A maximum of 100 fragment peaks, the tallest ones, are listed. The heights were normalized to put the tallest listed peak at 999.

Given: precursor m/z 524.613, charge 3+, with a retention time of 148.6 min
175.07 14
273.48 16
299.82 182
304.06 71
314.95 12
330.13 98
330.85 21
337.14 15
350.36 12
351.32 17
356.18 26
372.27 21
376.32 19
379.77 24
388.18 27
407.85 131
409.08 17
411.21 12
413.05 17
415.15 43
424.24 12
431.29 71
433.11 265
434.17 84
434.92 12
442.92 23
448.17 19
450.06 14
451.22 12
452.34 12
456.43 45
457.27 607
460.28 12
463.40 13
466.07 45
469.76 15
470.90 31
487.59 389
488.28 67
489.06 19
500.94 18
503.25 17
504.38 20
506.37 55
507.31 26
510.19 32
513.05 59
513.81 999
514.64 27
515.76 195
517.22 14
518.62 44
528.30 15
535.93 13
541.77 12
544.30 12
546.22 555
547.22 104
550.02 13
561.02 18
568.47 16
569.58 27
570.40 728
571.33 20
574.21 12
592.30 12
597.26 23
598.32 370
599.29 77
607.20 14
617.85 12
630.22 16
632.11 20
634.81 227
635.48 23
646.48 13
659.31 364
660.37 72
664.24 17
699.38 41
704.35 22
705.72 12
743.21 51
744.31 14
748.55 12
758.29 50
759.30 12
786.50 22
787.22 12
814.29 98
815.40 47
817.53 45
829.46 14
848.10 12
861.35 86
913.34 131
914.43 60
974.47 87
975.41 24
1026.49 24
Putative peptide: (+229.16)-DPWDAVLLEER
Assignment confidence: 0.99
PTMs: a TMT 6/10/11-plex tag on the N-terminus
Theoretical neutral mass: 1570.8194 Da
Matched intensity: 63%
Cleavages seen: 7 of 10
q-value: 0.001
Neutral mass: 1570.817 Da
Assignments: y2 at 304.06; y3 at 433.11; y4 at 546.22; y5 at 659.31; y5++ at 330.13; y6 at 758.29; y6++ at 379.77; b4 at 743.21; b5 at 814.29; b5++ at 407.85; b6 at 913.34; b6++ at 457.27; b7 at 1026.49; b7++ at 513.81; b8++ at 570.40; b9++ at 634.81; b10++ at 699.38; y3 isotope at 434.17; y4 isotope at 547.22; y5 isotope at 660.37; b4 isotope at 744.31; y6 isotope at 759.30; b5 isotope at 815.40; b6 isotope at 914.43

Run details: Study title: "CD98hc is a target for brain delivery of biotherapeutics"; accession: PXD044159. Taxon: Homo sapiens. Proteins were digested with trypsin. Tandem mass spectra were obtained on Orbitrap Fusion by means of CID fragmentation. Fragment tolerance: 0.5 m/z.